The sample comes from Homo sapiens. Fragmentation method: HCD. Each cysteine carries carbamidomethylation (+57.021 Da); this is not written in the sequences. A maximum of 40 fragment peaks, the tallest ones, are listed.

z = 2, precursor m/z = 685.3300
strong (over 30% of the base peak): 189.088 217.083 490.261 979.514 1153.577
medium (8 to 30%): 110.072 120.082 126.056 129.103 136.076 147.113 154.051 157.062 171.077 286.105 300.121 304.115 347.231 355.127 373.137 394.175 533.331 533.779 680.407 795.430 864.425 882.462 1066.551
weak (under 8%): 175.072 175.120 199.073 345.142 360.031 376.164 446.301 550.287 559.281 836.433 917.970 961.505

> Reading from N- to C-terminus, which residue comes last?
Lysine, written K.

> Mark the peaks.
[(147.113, "y1 +K"), (347.231, "y3 +SL"), (446.301, "y4 +V"), (533.331, "y5 +S"), (680.407, "y6 +F"), (795.430, "y7 +D"), (882.462, "y8 +S"), (979.514, "y9 +P"), (490.261, "y9^2+"), (1066.551, "y10 +S"), (533.779, "y10^2+"), (1153.577, "y11 +S"), (217.083, "b2 +SE"), (304.115, "b3 +S"), (129.103, "y1-H2O"), (961.505, "y9-H2O"), (199.073, "b2-H2O"), (286.105, "b3-H2O"), (373.137, "b4-H2O"), (189.088, "a2"), (157.062, "SS-H2O internal"), (175.072, "SS internal"), (300.121, "PSD internal"), (120.082, "Imm-F")]

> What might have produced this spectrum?
SESSPSDFSVSLK
Probability: 0.99